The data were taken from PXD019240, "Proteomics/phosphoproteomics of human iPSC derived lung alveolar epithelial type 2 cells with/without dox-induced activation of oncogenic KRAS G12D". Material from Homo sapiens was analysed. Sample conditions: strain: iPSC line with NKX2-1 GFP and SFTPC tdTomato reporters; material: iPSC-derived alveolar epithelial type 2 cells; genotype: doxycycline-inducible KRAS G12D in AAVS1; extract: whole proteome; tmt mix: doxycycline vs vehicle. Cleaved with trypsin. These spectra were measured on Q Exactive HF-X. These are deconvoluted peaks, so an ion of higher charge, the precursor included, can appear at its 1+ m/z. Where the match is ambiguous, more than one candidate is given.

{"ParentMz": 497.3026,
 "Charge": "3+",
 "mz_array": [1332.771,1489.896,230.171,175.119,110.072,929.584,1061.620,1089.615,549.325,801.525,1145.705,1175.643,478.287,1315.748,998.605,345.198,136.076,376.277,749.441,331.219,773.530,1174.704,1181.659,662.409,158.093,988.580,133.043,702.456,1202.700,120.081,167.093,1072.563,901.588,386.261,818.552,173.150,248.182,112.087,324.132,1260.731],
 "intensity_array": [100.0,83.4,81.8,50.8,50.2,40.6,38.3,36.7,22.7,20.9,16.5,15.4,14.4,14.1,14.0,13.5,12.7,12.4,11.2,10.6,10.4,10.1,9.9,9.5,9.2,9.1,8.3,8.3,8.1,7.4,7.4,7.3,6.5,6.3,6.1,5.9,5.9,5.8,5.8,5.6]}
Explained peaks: y1 at 175.119; y7 at 1145.705; b1 at 345.198; b2 at 702.456; b3 at 801.525; b4 at 929.584; b5 at 1089.615; b6 at 1202.700; y1-NH3 at 158.093; a3 at 773.530; a4 at 901.588; a5 at 1061.620; a6 at 1174.704; parent at 1489.896; imm(R-NH3) at 112.087; imm(C(cam)) at 133.043; intact tag at 230.171
Peptide: (+229.16)-DK(+229.16)VQC(+57.02)ILR
ID confidence: 0.99
Close rivals: none found
Mods: a TMT 6/10/11-plex tag on the N-terminus, a TMT 6/10/11-plex tag on K2 and carbamidomethylation on C5; Calculated mass: 1488.8852 Da; Mass error: +0.5 ppm; Matched intensity: 55%; From protein: GTPase-activating protein and VPS9 domain-containing protein 1 (GAPVD1, Q14C86); Position in protein: 1392-1399; Neutral mass: 1488.886 Da; Order not shown by the fragments: none